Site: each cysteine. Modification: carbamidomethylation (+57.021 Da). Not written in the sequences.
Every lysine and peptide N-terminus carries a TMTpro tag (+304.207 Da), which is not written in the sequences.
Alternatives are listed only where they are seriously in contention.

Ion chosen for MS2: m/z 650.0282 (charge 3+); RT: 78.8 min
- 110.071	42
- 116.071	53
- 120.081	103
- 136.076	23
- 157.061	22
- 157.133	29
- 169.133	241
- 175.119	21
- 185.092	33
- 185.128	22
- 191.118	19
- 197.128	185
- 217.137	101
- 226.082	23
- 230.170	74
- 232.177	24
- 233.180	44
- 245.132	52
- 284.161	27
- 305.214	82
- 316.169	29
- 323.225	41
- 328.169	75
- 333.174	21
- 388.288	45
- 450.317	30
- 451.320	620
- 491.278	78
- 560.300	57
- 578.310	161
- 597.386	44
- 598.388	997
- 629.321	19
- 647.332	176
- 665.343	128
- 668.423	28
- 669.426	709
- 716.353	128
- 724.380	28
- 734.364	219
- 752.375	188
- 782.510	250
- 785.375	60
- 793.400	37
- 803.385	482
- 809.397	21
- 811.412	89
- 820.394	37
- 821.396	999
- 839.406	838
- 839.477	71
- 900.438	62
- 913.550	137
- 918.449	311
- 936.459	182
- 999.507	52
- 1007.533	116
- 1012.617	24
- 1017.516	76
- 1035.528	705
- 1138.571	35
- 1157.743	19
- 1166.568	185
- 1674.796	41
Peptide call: DASSSSPVMLAFK [0.99]
Mods: only the fixed ones
Elemental formula: C74[13C]14H144N16[15N]4O26S
Calculated mass: 1947.0632 Da
Bonds covered: 11 of 12
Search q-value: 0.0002
Organism: Rattus norvegicus
Annotated peaks: imm. F at 120.081; int. LA-CO at 157.133; int. PV-CO at 169.133; int. SP at 185.092; int. LA at 185.128; int. PV at 197.128; int. ML-CO at 217.137; int. ML at 245.132; int. SPV at 284.161; cleaved tag at 305.214; int. MLA at 316.169; int. PVM at 328.169; y1 at 451.320; b2 at 491.278; b3-H2O at 560.300; b3 at 578.310; y2 at 598.388; b4-H2O at 647.332; b4 at 665.343; y3 at 669.426; a5 at 724.380; b5-H2O at 734.364; b5 at 752.375; y4 at 782.510; a6 at 811.412; b6-H2O at 821.396; b6 at 839.406; y5 at 913.550; b7-H2O at 918.449; b7 at 936.459; a8 at 1007.533; y6 at 1012.617; b8-H2O at 1017.516; b8 at 1035.528; a9 at 1138.571; b9 at 1166.568

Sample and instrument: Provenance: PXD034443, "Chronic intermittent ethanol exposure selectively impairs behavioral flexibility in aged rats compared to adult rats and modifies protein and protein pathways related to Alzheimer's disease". Sample: Rattus norvegicus. Sample conditions: material: hippocampus; time: aged (70 weeks old at start); tmt mix: ethanol gavage and water gavage rats; fraction: 10. The sample was digested using trypsin. Instrument: Q Exactive HF.